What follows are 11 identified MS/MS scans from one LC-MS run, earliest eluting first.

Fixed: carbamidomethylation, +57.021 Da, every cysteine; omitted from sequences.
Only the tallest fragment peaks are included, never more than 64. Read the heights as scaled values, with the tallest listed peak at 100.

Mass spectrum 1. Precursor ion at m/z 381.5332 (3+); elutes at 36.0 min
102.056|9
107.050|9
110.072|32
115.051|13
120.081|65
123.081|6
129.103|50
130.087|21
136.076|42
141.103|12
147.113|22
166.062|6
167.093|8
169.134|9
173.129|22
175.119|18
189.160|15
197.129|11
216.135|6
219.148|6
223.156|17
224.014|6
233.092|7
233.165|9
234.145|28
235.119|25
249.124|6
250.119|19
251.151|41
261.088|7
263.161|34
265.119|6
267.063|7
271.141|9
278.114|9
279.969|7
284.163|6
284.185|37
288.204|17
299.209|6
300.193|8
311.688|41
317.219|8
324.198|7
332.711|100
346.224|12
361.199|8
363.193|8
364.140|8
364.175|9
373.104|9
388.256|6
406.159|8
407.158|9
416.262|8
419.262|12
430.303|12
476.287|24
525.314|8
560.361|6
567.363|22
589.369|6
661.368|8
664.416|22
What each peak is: {"147.113": "y1 +K", "234.145": "y2 +S", "476.287": "y3 +K[+114.0429]", "589.369": "y4 +L", "278.114": "b2 +NY", "407.158": "b3 +E", "129.103": "y1-H2O", "130.087": "y1-NH3", "216.135": "y2-H2O", "261.088": "b2-NH3", "250.119": "a2", "102.056": "imm E", "120.081": "imm F", "136.076": "imm Y"}
Best hit: NYEFLK[+114.0429]SK [near certain]
Calculated monoisotopic mass: 1141.5768 Da | Backbone bonds with an ion: 6 of 7 | Order taken from the database: N1-Y2

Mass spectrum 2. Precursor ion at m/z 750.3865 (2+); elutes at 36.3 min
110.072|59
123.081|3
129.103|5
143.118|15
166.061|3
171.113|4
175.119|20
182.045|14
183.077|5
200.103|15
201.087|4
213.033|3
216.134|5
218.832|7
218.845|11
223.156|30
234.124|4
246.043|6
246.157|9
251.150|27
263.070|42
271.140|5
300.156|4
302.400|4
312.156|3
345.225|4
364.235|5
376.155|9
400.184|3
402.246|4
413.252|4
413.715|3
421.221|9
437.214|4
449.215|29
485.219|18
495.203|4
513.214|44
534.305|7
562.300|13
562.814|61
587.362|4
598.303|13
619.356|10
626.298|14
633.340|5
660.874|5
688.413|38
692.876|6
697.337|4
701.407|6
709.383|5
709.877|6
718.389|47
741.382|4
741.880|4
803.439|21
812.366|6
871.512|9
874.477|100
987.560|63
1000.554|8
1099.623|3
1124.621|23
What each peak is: {"175.119": "y1 +R", "246.157": "y2 +A", "345.225": "y3 +V", "587.362": "y4 +K[+114.0429]", "688.413": "y5 +T", "803.439": "y6 +D", "874.477": "y7 +A", "987.560": "y8 +I", "1124.621": "y9 +H", "562.814": "y9²⁺", "619.356": "y10²⁺ +I", "692.876": "y11²⁺ +M[+15.9949]", "263.070": "b2 +DM[+15.9949]", "376.155": "b3 +I", "513.214": "b4 +H", "626.298": "b5 +I", "697.337": "b6 +A", "812.366": "b7 +D", "660.874": "y11-CH4SO²⁺", "312.156": "b3-CH4SO", "449.215": "b4-CH4SO", "495.203": "b4-H2O", "562.300": "b5-CH4SO", "633.340": "b6-CH4SO", "485.219": "a4", "598.303": "a5", "718.389": "p-CH4SO²⁺", "741.382": "p-H2O²⁺", "741.880": "p-NH3²⁺", "143.118": "int VA-CO", "171.113": "int VA", "223.156": "int IH-CO", "251.150": "int IH", "300.156": "int IAD", "364.235": "int IHI", "413.252": "int K[+114.0429]VA", "437.214": "int HIAD", "110.072": "imm H"}
Best hit: DM[+15.9949]IHIADTK[+114.0429]VAR [near certain]
Calculated monoisotopic mass: 1498.7562 Da | Backbone bonds with an ion: 11 of 11 | Order taken from the database: none

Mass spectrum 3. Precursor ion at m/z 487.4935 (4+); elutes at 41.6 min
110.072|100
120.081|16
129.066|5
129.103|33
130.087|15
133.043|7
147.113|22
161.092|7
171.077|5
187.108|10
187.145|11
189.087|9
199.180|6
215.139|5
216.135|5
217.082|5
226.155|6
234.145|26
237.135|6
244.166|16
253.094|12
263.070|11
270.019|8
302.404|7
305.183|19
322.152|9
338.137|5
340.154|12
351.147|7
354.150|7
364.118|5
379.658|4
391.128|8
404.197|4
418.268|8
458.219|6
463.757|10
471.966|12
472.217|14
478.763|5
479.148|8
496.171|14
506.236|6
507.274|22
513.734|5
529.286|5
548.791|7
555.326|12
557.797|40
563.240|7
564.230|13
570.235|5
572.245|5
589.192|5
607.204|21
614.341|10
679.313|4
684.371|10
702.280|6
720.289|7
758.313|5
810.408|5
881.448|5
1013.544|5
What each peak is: {"147.113": "y1 +K", "234.145": "y2 +S", "305.183": "y3 +A", "418.268": "y4 +L", "555.326": "y5 +H", "684.371": "y6 +E", "463.757": "y7²⁺ +K[+114.0429]", "1013.544": "y8 +S", "507.274": "y8²⁺", "557.797": "y9²⁺ +T", "614.341": "y10²⁺ +I", "217.082": "b2 +TD", "364.118": "b3 +M[+15.9949]", "479.148": "b4 +D", "607.204": "b5 +Q", "720.289": "b6 +I", "129.103": "y1-H2O", "130.087": "y1-NH3", "216.135": "y2-H2O", "548.791": "y9-H2O²⁺", "589.192": "b5-H2O", "702.280": "b6-H2O", "189.087": "a2", "187.145": "int IT-CO", "215.139": "int IT", "263.070": "int DM[+15.9949]", "391.128": "int M[+15.9949]DQ", "110.072": "imm H"}
Best hit: TDM[+15.9949]DQIITSK[+114.0429]EHLASK [near certain]
Calculated monoisotopic mass: 1945.9415 Da | Backbone bonds with an ion: 14 of 15 | Order taken from the database: T1-D2
Probable co-eluting peptide: HDVM[+15.9949]AHVHTFGHCCPK (4+), giving y2 244.166, b2 253.094, y3 404.197, y4 564.230, b5 570.235, y6 758.313

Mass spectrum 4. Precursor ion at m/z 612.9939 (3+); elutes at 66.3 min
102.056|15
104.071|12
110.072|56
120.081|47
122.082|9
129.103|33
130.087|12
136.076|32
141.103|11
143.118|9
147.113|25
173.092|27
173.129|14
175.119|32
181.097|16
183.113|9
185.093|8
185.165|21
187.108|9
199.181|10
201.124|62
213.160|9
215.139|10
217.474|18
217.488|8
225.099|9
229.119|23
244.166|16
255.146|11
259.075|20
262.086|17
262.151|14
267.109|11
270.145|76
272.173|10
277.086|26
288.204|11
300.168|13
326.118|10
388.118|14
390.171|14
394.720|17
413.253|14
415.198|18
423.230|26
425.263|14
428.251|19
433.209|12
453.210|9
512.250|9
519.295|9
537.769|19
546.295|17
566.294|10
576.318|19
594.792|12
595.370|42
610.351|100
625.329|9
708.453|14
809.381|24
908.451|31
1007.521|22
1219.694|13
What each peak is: {"175.119": "y1 +R", "288.204": "y2 +L", "425.263": "y3 +H", "595.370": "y5 +GL", "708.453": "y6 +I", "1219.694": "y10", "610.351": "y10²⁺", "229.119": "b2 +VE", "201.124": "a2", "390.171": "int M[+15.9949]EL", "413.253": "int K[+114.0429]IG", "512.250": "int PGDK[+114.0429]", "625.329": "int PGDK[+114.0429]I", "102.056": "imm E", "110.072": "imm H"}
Best hit: VEM[+15.9949]ELPGDK[+114.0429]IGLHLR [near certain]
Calculated monoisotopic mass: 1835.9564 Da | Backbone bonds with an ion: 7 of 14 | Order taken from the database: V1-E2, M3-L5, P6-K9, G11-L12

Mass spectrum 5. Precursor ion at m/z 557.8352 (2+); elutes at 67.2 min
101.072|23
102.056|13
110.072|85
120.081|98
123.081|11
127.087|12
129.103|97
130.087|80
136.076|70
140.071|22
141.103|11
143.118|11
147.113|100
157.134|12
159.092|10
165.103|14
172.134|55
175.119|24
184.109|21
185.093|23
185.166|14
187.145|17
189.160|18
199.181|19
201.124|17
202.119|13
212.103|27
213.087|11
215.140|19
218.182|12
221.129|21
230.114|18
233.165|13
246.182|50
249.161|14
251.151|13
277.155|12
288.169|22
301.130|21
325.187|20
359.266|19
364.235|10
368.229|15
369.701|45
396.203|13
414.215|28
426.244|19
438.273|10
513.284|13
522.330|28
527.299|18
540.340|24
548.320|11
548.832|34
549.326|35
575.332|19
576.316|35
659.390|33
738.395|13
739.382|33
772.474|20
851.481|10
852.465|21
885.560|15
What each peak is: {"147.113": "y1 +K", "246.182": "y2 +V", "359.266": "y3 +L", "522.330": "y4 +Y", "659.390": "y5 +H", "772.474": "y6 +L", "885.560": "y7 +L", "230.114": "b2 +QT", "129.103": "y1-H2O", "130.087": "y1-NH3", "212.103": "b2-H2O", "213.087": "b2-NH3", "325.187": "b3-H2O", "438.273": "b4-H2O", "575.332": "b5-H2O", "576.316": "b5-NH3", "288.169": "b5-H2O²⁺", "738.395": "b6-H2O", "739.382": "b6-NH3", "369.701": "b6-H2O²⁺", "851.481": "b7-H2O", "852.465": "b7-NH3", "426.244": "b7-H2O²⁺", "101.072": "a1", "202.119": "a2", "548.832": "p-H2O²⁺", "549.326": "p-NH3²⁺", "187.145": "int TL-CO", "215.140": "int TL", "249.161": "int YL-CO", "251.151": "int LH", "277.155": "int YL", "301.130": "int HY", "364.235": "int LLH", "414.215": "int LHY", "513.284": "int HYLV", "527.299": "int LLHY", "110.072": "imm H", "136.076": "imm Y"}
Best hit: QTLLHYLVK [near certain]
Calculated monoisotopic mass: 1113.6546 Da | Backbone bonds with an ion: 7 of 8 | Order taken from the database: Q1-T2

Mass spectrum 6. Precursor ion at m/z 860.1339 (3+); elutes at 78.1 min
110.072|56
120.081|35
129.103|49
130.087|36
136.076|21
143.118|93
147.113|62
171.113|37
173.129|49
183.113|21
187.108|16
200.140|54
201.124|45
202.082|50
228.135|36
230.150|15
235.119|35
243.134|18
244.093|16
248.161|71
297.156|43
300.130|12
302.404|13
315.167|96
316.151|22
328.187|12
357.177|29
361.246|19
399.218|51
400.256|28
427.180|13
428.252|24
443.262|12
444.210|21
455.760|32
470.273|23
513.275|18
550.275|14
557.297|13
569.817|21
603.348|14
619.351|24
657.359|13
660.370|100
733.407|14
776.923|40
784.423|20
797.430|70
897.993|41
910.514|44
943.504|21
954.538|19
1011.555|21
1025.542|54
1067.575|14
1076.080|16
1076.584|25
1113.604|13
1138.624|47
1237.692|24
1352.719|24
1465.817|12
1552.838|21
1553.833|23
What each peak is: {"147.113": "y1 +K", "248.161": "y2 +T", "361.246": "y3 +I", "603.348": "y5 +NQ", "660.370": "y6 +G", "797.430": "y7 +H", "399.218": "y7²⁺", "910.514": "y8 +L", "455.760": "y8²⁺", "1025.542": "y9 +D", "513.275": "y9²⁺", "1138.624": "y10 +L", "569.817": "y10²⁺", "1237.692": "y11 +V", "619.351": "y11²⁺", "1352.719": "y12 +D", "1465.817": "y13 +L", "733.407": "y13²⁺", "1552.838": "y14 +S", "776.923": "y14²⁺", "897.993": "y15²⁺ +K[+114.0429]", "954.538": "y16²⁺ +L", "1011.555": "y17²⁺ +N", "1076.080": "y18²⁺ +E", "201.124": "b2 +IS", "315.167": "b3 +N", "428.252": "b4 +L", "557.297": "b5 +E", "784.423": "b7 +NL", "1113.604": "b9 +K[+114.0429]S", "129.103": "y1-H2O", "130.087": "y1-NH3", "230.150": "y2-H2O", "183.113": "b2-H2O", "297.156": "b3-H2O", "173.129": "a2", "400.256": "a4", "200.140": "int NL-CO", "202.082": "int SN", "228.135": "int NL", "243.134": "int LE", "244.093": "int EN", "300.130": "int GNQ", "316.151": "int SLD", "328.187": "int LDV", "357.177": "int NLE", "443.262": "int LK[+114.0429]S", "444.210": "int SNLE", "470.273": "int NLK[+114.0429]", "110.072": "imm H", "1076.584": "y18²⁺ isotope", "1553.833": "y14 isotope"}
Best hit: ISNLENLK[+114.0429]SLDVLDLHGNQITK [near certain]
Calculated monoisotopic mass: 2577.3762 Da | Backbone bonds with an ion: 19 of 21 | Order taken from the database: I1-S2, N18-Q19

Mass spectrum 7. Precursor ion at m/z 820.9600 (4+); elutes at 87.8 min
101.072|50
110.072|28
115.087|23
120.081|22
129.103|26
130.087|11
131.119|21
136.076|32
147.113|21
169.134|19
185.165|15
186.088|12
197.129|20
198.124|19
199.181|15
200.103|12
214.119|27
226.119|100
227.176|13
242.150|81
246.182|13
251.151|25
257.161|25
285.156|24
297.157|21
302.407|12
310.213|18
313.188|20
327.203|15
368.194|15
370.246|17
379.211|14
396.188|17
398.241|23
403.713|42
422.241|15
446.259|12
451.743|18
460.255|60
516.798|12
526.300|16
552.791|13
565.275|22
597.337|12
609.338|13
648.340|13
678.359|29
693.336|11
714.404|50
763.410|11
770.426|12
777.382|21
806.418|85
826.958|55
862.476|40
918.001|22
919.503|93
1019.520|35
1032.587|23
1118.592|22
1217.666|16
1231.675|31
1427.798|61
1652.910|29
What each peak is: {"147.113": "y1 +K", "246.182": "y2 +V", "648.340": "y5 +CEL", "777.382": "y6 +E", "1019.520": "y7 +K[+114.0429]", "1118.592": "y8 +V", "1231.675": "y9 +L", "1427.798": "y11 +PV", "714.404": "y11²⁺", "1652.910": "y13 +PQ", "826.958": "y13²⁺", "862.476": "y14²⁺ +A", "251.151": "b2 +LH", "379.211": "b3 +Q", "565.275": "b5 +GE", "678.359": "b6 +L", "806.418": "b7 +Q", "403.713": "b7²⁺", "919.503": "b8 +L", "460.255": "b8²⁺", "1032.587": "b9 +L", "516.798": "b9²⁺", "1217.666": "b12 +AGG", "609.338": "b12²⁺", "129.103": "y1-H2O", "130.087": "y1-NH3", "918.001": "y15-NH3²⁺", "451.743": "b8-NH3²⁺", "169.134": "int PV-CO", "186.088": "int QG", "197.129": "int PV", "198.124": "int PQ-CO", "199.181": "int LL-CO", "200.103": "int QA", "214.119": "int GGV", "226.119": "int PQ", "227.176": "int LL", "242.150": "int LQ", "285.156": "int AGGV", "297.157": "int QAP", "310.213": "int PVL", "313.188": "int LQA", "327.203": "int GGVL", "398.241": "int GVLQ", "422.241": "int PQPV", "101.072": "imm Q", "110.072": "imm H"}
Best hit: LHQGELQLLAGGVLQAPQPVLVK[+114.0429]ECELVK [near certain]
Calculated monoisotopic mass: 3279.8013 Da | Backbone bonds with an ion: 18 of 28 | Order taken from the database: L1-H2, G4-E5, A10-G12, V13-Q15, P17-Q18, P19-V20, C25-L27

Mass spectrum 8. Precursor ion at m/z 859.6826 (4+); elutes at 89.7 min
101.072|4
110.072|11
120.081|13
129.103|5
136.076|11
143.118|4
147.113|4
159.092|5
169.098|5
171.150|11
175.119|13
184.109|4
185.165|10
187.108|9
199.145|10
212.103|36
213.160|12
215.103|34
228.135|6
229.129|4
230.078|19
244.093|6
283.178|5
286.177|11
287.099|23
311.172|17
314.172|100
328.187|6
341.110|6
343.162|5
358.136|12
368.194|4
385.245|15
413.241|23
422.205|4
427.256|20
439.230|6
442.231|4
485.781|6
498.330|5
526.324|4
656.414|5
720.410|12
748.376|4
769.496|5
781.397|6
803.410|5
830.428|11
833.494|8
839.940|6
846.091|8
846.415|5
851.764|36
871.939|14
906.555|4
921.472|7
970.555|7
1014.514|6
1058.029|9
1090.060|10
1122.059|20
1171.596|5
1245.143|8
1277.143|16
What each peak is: {"175.119": "y1 +R", "720.410": "y6", "833.494": "y7 +L", "970.555": "y8 +H", "485.781": "y8²⁺", "803.410": "y14²⁺", "871.939": "y15²⁺ +H", "921.472": "y16²⁺ +V", "1014.514": "y17²⁺ +W", "1058.029": "y18²⁺ +S", "1122.059": "y20²⁺ +GA", "748.376": "y20³⁺", "1171.596": "y21²⁺ +V", "781.397": "y21³⁺", "1277.143": "y23²⁺ +PN", "851.764": "y23³⁺", "215.103": "b2 +VD", "314.172": "b3 +V", "413.241": "b4 +V", "526.324": "b5 +L", "656.414": "y6-CH4SO", "769.496": "y7-CH4SO", "906.555": "y8-CH4SO", "839.940": "y15-CH4SO²⁺", "1090.060": "y20-CH4SO²⁺", "1245.143": "y23-CH4SO²⁺", "187.108": "a2", "286.177": "a3", "385.245": "a4", "498.330": "a5", "169.098": "int AP", "171.150": "int VV-CO", "184.109": "int PN-CO", "185.165": "int VL-CO", "199.145": "int VV", "212.103": "int PN", "213.160": "int VL", "228.135": "int LN", "230.078": "int ND", "244.093": "int DGA", "287.099": "int NDG", "311.172": "int PNV", "343.162": "int LND", "358.136": "int NDGA", "368.194": "int PNVG", "427.256": "int DVVL", "439.230": "int PNVGA", "442.231": "int VLND", "101.072": "imm Q", "110.072": "imm H", "136.076": "imm Y", "159.092": "imm W"}
Best hit: VDVVLNDGAPNVGASWVHDAYSQAHLTLM[+15.9949]ALR [near certain]
Calculated monoisotopic mass: 3434.7041 Da | Backbone bonds with an ion: 16 of 31 | Order taken from the database: V1-D2, N6-A9, P10-N11, G13-A14, D19-A24, T27-L31

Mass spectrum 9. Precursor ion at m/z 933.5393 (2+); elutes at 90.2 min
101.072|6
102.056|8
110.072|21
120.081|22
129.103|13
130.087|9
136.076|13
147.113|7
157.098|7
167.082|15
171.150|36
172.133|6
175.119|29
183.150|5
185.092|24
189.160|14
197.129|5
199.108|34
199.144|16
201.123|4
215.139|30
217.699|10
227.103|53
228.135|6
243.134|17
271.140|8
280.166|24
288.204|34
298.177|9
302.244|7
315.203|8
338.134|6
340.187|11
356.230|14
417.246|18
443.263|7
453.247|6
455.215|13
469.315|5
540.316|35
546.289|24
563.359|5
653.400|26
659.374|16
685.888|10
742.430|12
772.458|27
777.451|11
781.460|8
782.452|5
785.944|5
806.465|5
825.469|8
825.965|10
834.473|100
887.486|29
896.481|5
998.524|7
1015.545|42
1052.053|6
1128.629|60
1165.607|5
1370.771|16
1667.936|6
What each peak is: {"175.119": "y1 +R", "288.204": "y2 +I", "417.246": "y3 +E", "546.289": "y4 +E", "659.374": "y5 +I", "772.458": "y6 +L", "887.486": "y7 +D", "1015.545": "y8 +Q", "1128.629": "y9 +L", "1370.771": "y10 +K[+114.0429]", "685.888": "y10²⁺", "742.430": "y11²⁺ +L", "785.944": "y12²⁺ +S", "1667.936": "y13 +P", "834.473": "y13²⁺", "199.144": "b2 +VV", "998.524": "y8-NH3", "825.469": "y13-H2O²⁺", "825.965": "y13-NH3²⁺", "171.150": "a2", "157.098": "int PS-CO", "167.082": "int PS-H2O", "185.092": "int PS", "197.129": "int VP", "201.123": "int SL", "215.139": "int IE-CO", "243.134": "int IE", "280.166": "int PSL-H2O", "298.177": "int PSL", "356.230": "int LK[+114.0429]", "443.263": "int SLK[+114.0429]", "469.315": "int LK[+114.0429]L", "540.316": "int PSLK[+114.0429]", "653.400": "int PSLK[+114.0429]L", "781.460": "int PSLK[+114.0429]LQ", "101.072": "imm Q", "102.056": "imm E"}
Best hit: VVPSLK[+114.0429]LQDLIEEIR [near certain]
Calculated monoisotopic mass: 1865.0622 Da | Backbone bonds with an ion: 13 of 14 | Order taken from the database: none

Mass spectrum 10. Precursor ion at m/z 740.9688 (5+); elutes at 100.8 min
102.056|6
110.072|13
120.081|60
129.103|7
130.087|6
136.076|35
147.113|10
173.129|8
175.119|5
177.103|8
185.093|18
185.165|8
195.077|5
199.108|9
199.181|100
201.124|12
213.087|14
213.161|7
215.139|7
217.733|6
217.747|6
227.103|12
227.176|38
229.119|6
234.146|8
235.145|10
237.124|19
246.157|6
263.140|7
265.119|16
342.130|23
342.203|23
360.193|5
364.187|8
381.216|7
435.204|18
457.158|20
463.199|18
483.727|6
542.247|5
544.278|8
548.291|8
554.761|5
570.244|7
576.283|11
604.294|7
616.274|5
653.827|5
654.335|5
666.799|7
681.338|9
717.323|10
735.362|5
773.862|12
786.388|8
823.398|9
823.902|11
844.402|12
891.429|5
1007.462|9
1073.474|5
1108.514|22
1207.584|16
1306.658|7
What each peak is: {"147.113": "y1 +K", "234.146": "y2 +S", "381.216": "y3 +F", "544.278": "y4 +Y", "681.338": "y5 +H", "844.402": "y6 +Y", "1007.462": "y7 +Y", "1108.514": "y8 +T", "554.761": "y8²⁺", "1207.584": "y9 +V", "604.294": "y9²⁺", "1306.658": "y10 +V", "653.827": "y10²⁺", "735.362": "y11²⁺ +Y", "227.176": "b2 +LL", "342.203": "b3 +D", "129.103": "y1-H2O", "130.087": "y1-NH3", "364.187": "y3-NH3", "199.181": "a2", "173.129": "int IS-CO", "185.093": "int DP-CO", "199.108": "int PE-CO", "201.124": "int IS", "213.087": "int DP", "215.139": "int IT", "227.103": "int PE", "229.119": "int LD", "235.145": "int YV-CO", "237.124": "int TY-CO", "263.140": "int YV", "265.119": "int TY", "342.130": "int DPE", "457.158": "int DPED", "542.247": "int PEDIS", "102.056": "imm E", "110.072": "imm H", "120.081": "imm F", "136.076": "imm Y", "654.335": "y10²⁺ isotope"}
Best hit: LLDPEDISVDHPDEK[+114.0429]SIITYVVTYYHYFSK [very likely]
Calculated monoisotopic mass: 3699.7985 Da | Backbone bonds with an ion: 13 of 29 | Order taken from the database: P4-T19

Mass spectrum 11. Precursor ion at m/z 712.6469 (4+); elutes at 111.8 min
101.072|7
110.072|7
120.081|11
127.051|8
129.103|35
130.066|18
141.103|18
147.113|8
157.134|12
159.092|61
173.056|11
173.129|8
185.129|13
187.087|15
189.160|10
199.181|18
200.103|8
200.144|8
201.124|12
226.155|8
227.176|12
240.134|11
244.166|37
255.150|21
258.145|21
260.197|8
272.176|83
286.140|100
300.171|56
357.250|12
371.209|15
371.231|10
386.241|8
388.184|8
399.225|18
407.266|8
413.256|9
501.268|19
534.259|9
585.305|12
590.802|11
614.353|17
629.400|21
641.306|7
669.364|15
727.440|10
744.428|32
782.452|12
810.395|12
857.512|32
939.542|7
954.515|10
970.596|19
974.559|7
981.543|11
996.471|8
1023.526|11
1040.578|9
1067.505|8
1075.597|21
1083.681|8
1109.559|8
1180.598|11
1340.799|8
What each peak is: {"147.113": "y1 +K", "244.166": "y2 +P", "357.250": "y3 +L", "629.400": "y6 +SGK", "744.428": "y7 +D", "857.512": "y8 +L", "970.596": "y9 +L", "1083.681": "y10 +L", "1340.799": "y12 +WA", "727.440": "y13²⁺ +I", "974.559": "y18²⁺", "1075.597": "y20²⁺ +AM", "173.056": "b2 +GD", "286.140": "b3 +I", "399.225": "b4 +L", "585.305": "b5 +W", "129.103": "y1-H2O", "226.155": "y2-H2O", "258.145": "a3", "371.231": "a4", "157.134": "int IA-CO", "185.129": "int IA", "199.181": "int IL-CO", "227.176": "int IL", "272.176": "int LW-CO", "300.171": "int LW", "371.209": "int WIA", "386.241": "int SGKL", "388.184": "int DSGK", "413.256": "int ILW", "101.072": "imm Q", "110.072": "imm H", "159.092": "imm W"}
Best hit: GDILWIAMAGTHQIWALLLDSGKLPK [near certain]
Calculated monoisotopic mass: 2846.5517 Da | Backbone bonds with an ion: 16 of 25 | Order taken from the database: G1-D2, A7-M8, A9-Q13, W15-A16, S21-K23

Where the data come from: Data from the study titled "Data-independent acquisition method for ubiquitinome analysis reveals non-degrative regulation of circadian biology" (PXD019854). The sample was taken from Homo sapiens. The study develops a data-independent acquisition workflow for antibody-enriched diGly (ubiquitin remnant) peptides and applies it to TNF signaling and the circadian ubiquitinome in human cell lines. Lysis in SDC buffer, reduction/alkylation, trypsin/LysC digestion; basic reversed-phase fractionation into 96 fractions concatenated into pools; K-ε-GG antibody diGly enrichment; nanoLC (50 cm C18) on Q Exactive HF-X, DDA Top12 HCD for library. Recorded for this sample: strain: U2OS; material: cells; treatment: MG132 (proteasome inhibitor); dose: 10 µM; time: 4 h; medium: DMEM with 10% fetal bovine serum; extract: diGly (K-ε-GG) antibody enrichment; fraction: pool P1. enzyme=trypsin. The method of fragmentation was HCD.